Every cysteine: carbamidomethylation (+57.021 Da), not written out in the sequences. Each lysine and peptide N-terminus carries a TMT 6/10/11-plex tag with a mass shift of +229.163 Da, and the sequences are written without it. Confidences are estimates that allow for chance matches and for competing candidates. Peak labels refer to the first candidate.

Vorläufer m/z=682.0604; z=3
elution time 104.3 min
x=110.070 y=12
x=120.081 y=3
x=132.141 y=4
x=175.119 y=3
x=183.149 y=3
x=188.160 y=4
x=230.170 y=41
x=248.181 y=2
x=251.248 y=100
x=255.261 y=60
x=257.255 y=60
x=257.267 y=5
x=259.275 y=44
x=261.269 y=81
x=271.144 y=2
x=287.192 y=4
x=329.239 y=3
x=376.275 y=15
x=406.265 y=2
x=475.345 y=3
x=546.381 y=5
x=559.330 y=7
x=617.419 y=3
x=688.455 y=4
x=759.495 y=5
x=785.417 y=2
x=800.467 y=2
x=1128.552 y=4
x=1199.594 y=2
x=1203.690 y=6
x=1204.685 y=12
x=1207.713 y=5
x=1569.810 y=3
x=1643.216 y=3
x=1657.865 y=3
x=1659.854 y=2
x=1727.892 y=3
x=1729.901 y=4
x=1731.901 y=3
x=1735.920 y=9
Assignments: 376.28 = y1; 475.35 = y2; 546.38 = y3; 617.42 = y4; 688.46 = y5; 759.50 = y6; 287.19 = b1; 1569.81 = b11; 785.42 = b11++; 406.27 = a2; 120.08 = Imm-F; 230.17 = cleaved tag
Peptide: GFYSEKDAAAAVK
Match confidence: highly likely
Other possibilities: -
PTMs: only the fixed ones
Calculated monoisotopic mass: 2043.1609 Da
Error: -0.8 ppm
Bonds covered: 7 of 12
Precursor neutral mass: 2043.159 Da
Stretches of unproven order: F2-D7

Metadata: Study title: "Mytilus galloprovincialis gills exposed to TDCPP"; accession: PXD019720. The sample originates from Mytilus galloprovincialis. Enzyme used for proteolysis: trypsin. Instrument for these spectra: LTQ Orbitrap Elite.